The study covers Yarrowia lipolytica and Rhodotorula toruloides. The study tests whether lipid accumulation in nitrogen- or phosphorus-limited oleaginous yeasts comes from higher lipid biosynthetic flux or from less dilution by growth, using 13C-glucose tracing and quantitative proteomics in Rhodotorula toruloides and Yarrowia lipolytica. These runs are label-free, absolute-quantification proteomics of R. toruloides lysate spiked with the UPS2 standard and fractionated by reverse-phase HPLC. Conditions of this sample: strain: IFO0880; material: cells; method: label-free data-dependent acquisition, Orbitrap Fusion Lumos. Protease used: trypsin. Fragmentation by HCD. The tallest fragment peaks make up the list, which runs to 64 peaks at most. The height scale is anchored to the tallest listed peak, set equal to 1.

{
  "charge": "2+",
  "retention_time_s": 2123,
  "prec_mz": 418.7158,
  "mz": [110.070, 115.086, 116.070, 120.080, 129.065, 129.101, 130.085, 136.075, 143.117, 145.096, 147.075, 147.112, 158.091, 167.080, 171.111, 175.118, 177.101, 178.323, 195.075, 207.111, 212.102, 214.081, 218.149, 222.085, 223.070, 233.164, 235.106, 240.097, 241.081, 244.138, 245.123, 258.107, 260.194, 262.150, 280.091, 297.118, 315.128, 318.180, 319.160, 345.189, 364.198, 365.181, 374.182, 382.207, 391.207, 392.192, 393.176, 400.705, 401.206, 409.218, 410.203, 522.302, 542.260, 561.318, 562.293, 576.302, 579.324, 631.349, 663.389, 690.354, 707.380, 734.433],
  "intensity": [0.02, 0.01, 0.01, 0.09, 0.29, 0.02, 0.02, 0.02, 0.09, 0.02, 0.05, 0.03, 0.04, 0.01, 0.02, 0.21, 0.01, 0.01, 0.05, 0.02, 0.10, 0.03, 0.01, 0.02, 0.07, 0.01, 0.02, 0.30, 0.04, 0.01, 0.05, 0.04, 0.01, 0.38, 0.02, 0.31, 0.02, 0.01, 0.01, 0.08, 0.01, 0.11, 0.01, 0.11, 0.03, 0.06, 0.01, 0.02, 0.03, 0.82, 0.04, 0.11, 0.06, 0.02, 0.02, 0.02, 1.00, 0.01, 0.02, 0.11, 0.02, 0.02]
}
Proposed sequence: EQGLFSR (confidence 99%)
Modified residues: none
Formula: C36H57N11O12
Error: -2.1 ppm
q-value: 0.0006
Peak labels: imm F at 120.080, int(GL-CO) at 143.117, y1-NH3 at 158.091, int(GL) at 171.111, y1 at 175.118, int(FS-CO) at 207.111, int(FS) at 235.106, b2-H2O at 240.097, b2-NH3 at 241.081, y2-H2O at 244.138, y2-NH3 at 245.123, b2 at 258.107, y2 at 262.150, b3-H2O at 297.118, b3 at 315.128, int(GLF) at 318.180, y6-H2O^2 at 345.189, y3-H2O at 391.207, y3-NH3 at 392.192, y3 at 409.218, parent-NH3^2 at 410.203, y4 at 522.302, y5-NH3 at 562.293, y5 at 579.324, y6-NH3 at 690.354, y6 at 707.380